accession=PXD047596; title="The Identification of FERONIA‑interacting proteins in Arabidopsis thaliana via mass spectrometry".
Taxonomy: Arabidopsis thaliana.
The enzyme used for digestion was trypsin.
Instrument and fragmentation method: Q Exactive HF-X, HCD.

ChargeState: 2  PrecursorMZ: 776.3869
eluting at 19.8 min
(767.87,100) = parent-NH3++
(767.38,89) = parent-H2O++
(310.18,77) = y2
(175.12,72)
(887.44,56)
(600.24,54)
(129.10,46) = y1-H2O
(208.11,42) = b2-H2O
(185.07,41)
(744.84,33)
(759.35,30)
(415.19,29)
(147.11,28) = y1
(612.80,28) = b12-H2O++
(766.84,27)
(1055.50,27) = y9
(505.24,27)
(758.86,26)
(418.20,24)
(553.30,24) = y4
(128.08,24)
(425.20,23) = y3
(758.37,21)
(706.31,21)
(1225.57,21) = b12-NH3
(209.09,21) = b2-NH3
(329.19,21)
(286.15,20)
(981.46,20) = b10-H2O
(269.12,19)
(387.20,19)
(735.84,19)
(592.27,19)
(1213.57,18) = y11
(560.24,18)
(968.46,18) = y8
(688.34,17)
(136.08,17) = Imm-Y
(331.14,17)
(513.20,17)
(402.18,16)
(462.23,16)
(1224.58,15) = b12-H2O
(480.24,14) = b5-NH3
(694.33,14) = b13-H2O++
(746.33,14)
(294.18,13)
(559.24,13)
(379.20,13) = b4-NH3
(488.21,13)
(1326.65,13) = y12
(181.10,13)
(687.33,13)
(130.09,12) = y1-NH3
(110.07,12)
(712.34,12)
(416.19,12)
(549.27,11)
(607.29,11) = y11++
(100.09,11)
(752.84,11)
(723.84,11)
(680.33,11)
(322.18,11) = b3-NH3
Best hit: QPIGTSAQTDKDYK
ID confidence: 0.99
PTMs: none
Theoretical neutral mass: 1550.7577 Da
Error: +1.0 ppm
Matched intensity: 45%
Cleavages seen: 8 of 13
From protein: Aquaporin PIP1-3 (PIP1-3, Q08733)
Position in protein: 19-32
Neutral mass: 1550.759 Da